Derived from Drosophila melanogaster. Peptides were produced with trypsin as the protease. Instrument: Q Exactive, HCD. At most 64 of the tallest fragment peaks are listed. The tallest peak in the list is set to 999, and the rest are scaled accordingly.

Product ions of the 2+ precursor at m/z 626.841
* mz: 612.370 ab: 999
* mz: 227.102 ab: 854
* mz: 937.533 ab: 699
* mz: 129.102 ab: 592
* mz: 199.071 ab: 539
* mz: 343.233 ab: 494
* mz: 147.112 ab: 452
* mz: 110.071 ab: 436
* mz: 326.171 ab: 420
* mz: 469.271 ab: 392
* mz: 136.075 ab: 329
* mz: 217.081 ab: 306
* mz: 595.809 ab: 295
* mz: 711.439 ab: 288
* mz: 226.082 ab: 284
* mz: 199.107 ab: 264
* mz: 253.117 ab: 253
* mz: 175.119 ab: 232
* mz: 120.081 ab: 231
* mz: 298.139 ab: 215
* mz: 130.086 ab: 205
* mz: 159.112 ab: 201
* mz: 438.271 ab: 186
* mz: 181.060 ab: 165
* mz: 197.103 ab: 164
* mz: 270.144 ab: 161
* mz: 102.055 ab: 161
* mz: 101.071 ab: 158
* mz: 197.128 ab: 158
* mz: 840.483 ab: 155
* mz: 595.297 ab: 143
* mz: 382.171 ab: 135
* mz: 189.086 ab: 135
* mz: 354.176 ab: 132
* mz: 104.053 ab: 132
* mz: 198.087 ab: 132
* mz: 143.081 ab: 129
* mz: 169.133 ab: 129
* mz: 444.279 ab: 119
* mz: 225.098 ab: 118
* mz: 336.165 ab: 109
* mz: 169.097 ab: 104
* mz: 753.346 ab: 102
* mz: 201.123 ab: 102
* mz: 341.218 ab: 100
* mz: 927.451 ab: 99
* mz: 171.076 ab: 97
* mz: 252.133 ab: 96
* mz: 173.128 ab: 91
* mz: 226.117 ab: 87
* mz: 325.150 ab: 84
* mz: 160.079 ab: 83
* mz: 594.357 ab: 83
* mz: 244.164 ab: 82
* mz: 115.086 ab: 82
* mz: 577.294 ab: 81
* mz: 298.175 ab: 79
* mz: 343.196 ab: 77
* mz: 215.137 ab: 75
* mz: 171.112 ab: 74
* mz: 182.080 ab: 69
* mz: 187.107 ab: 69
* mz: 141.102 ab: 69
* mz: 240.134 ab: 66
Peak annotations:
147.112 → y1
343.233 → y3
444.279 → y4
612.370 → y6
711.439 → y7
840.483 → y8
937.533 → y9
469.271 → y9++
217.081 → b2
129.102 → y1-H2O
130.086 → y1-NH3
594.357 → y6-H2O
298.175 → y6-NH3++
199.071 → b2-H2O
298.139 → b3-H2O
102.055 → a1
189.086 → a2
252.133 → int. PAT-H2O
270.144 → int. PAT
326.171 → int. VPE
Possible peptides:
* ESVPEVPATPVK	0.99
Modifications: none
Calculated monoisotopic mass: 1251.6711 Da
Share of listed intensity explained: 48%
Bond coverage: 8 of 11
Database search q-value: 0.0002
Protein: Ubiquitin carboxyl-terminal hydrolase (Usp14, Q9VKZ8)
Protein positions: 75-86